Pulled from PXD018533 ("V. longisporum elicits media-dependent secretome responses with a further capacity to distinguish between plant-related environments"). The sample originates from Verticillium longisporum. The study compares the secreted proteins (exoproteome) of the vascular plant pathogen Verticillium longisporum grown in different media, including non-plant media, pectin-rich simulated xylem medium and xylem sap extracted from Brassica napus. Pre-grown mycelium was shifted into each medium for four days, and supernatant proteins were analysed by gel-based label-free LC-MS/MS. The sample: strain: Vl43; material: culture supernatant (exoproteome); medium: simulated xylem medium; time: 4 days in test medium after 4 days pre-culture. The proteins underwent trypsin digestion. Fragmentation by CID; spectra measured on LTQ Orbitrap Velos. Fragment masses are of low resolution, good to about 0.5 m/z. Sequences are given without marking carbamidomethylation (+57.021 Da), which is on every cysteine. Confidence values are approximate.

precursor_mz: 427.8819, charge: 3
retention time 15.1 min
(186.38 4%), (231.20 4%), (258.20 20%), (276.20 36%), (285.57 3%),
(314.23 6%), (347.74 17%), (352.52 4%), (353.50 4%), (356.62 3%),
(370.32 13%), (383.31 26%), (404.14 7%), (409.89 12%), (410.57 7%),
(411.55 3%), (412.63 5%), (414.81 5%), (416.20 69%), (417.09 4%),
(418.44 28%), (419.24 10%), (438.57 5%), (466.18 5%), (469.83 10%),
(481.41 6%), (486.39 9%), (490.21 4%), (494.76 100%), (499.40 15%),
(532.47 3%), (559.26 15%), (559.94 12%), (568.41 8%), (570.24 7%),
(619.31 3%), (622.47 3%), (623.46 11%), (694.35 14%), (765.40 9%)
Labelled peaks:
m/z 276.20: y_2
m/z 370.32: b_3
m/z 499.40: b_4
m/z 570.24: b_5
m/z 314.23: b_6++
m/z 258.20: y_2-H2O
m/z 694.35: y_6-H2O
m/z 347.74: y_6-H2O++
m/z 765.40: y_7-H2O
m/z 383.31: y_7-H2O++
m/z 481.41: b_4-H2O
m/z 494.76: b_9-H2O++
m/z 559.26: b_10-H2O++
Match: KQIEAGTYDEK, very high, 99%
Elemental formula: C55H88N14O21
Precursor mass error: -0.8 ppm
Share of listed intensity explained: 54%
Bonds covered: 5 of 10
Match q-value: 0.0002
Observed mass: 1280.624 Da
Residues whose order the peaks leave open: K1-I3, T7-D9, E10-K11